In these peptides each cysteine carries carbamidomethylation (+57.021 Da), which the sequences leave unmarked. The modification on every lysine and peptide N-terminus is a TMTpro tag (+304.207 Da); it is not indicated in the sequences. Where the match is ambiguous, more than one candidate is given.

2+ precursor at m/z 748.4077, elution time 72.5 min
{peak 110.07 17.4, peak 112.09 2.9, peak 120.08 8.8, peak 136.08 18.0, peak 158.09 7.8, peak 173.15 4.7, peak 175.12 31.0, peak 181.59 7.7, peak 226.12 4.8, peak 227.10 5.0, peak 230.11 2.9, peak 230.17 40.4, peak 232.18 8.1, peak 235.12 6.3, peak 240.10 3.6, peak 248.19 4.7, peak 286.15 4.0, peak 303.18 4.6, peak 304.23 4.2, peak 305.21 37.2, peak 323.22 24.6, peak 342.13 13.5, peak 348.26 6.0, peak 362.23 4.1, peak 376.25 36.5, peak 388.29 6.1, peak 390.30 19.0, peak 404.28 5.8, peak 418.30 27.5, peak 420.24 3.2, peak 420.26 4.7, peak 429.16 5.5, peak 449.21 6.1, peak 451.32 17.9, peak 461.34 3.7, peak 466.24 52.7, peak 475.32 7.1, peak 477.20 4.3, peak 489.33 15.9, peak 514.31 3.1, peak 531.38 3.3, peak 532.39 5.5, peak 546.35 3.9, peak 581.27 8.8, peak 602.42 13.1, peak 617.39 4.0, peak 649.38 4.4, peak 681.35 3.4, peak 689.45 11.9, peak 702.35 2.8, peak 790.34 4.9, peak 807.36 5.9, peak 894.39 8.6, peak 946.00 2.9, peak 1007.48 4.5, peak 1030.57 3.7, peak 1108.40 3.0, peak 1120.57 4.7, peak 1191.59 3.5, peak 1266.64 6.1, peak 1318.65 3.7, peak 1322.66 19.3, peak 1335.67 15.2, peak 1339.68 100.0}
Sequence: ALLSPEDYQR (confidence 99%)
Modified residues: only the fixed ones
Theoretical neutral mass: 1494.8003 Da
Precursor error: +0.4 ppm
Explained intensity: 42%
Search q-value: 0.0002
Source protein: RanBP-type and C3HC4-type zinc finger-containing protein 1 (Rbck1, Q9WUB0)
Location: 341-350
Precursor neutral mass: 1494.801 Da
Residues the ladder does not order: P5-E6
Explained peaks:
{peak 110.07 17.4 ?, peak 112.09 2.9 immonium R-NH3, peak 120.08 8.8 ?, peak 136.08 18.0 immonium Y, peak 158.09 7.8 y1-NH3, peak 173.15 4.7 ?, peak 175.12 31.0 y1, peak 181.59 7.7 ?, peak 226.12 4.8 ?, peak 227.10 5.0 ?, peak 230.11 2.9 ?, peak 230.17 40.4 ?, peak 232.18 8.1 ?, peak 235.12 6.3 ?, peak 240.10 3.6 ?, peak 248.19 4.7 ?, peak 286.15 4.0 y2-NH3, peak 303.18 4.6 y2, peak 304.23 4.2 ?, peak 305.21 37.2 tag ion, peak 323.22 24.6 ?, peak 342.13 13.5 int. PED, peak 348.26 6.0 a1, peak 362.23 4.1 ?, peak 376.25 36.5 b1, peak 388.29 6.1 ?, peak 390.30 19.0 ?, peak 404.28 5.8 ?, peak 418.30 27.5 ?, peak 420.24 3.2 ?, peak 420.26 4.7 ?, peak 429.16 5.5 int. SPED, peak 449.21 6.1 y3-NH3, peak 451.32 17.9 ?, peak 461.34 3.7 a2, peak 466.24 52.7 y3, peak 475.32 7.1 ?, peak 477.20 4.3 ?, peak 489.33 15.9 b2, peak 514.31 3.1 ?, peak 531.38 3.3 ?, peak 532.39 5.5 ?, peak 546.35 3.9 ?, peak 581.27 8.8 y4, peak 602.42 13.1 b3, peak 617.39 4.0 ?, peak 649.38 4.4 ?, peak 681.35 3.4 ?, peak 689.45 11.9 b4, peak 702.35 2.8 ?, peak 790.34 4.9 y6-NH3, peak 807.36 5.9 y6, peak 894.39 8.6 y7, peak 946.00 2.9 ?, peak 1007.48 4.5 y8, peak 1030.57 3.7 b7, peak 1108.40 3.0 ?, peak 1120.57 4.7 y9, peak 1191.59 3.5 ?, peak 1266.64 6.1 ?, peak 1318.65 3.7 ?, peak 1322.66 19.3 ?, peak 1335.67 15.2 ?, peak 1339.68 100.0 ?}

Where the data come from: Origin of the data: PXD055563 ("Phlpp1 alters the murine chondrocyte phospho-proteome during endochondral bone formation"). The sample was sourced from Mus musculus. Sample conditions: material: chondrocytes; extract: total protein (unenriched); fraction: 03. The peptides come from proteins digested with trypsin. MS used: Orbitrap Fusion Lumos.